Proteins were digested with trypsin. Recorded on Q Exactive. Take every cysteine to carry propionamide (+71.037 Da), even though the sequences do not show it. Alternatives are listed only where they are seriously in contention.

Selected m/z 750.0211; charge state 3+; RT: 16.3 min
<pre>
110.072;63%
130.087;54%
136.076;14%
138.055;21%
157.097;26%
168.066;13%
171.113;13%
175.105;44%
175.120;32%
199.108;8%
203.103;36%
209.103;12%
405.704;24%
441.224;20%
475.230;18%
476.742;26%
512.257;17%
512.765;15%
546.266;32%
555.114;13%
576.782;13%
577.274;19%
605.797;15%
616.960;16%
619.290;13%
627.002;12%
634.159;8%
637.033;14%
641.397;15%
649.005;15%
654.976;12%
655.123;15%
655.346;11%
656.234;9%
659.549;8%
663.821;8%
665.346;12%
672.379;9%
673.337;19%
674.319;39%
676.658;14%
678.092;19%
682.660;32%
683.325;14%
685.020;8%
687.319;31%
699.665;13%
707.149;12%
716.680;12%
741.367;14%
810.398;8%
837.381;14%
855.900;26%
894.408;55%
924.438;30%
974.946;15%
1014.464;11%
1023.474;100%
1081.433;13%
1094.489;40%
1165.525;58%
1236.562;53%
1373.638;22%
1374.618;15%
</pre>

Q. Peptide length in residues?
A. Peptide length = 21 residues.

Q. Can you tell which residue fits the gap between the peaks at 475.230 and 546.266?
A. The two peaks differ by 71.036; this matches alanine (A), residue mass 71.037.

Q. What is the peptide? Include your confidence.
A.
1. TTPTHSIHHAAAEGYQANADR: 99%

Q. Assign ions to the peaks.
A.
y19++ 1023.474
H immonium 110.072
y11 1165.525
y8 894.408
y12 1236.562
a2 175.105
y10 1094.489
y6 674.319
b2 203.103
y1 175.120
y5 546.266
y19+++ 682.660
y13++ 687.319
y17++ 924.438
y16++ 855.900
y13 1373.638
y4 475.230
y18++ 974.946
Y immonium 136.076
y7 837.381
int(TP-CO) 171.113
int(HA) 209.103
y19-H2O++ 1014.464
int(TP) 199.108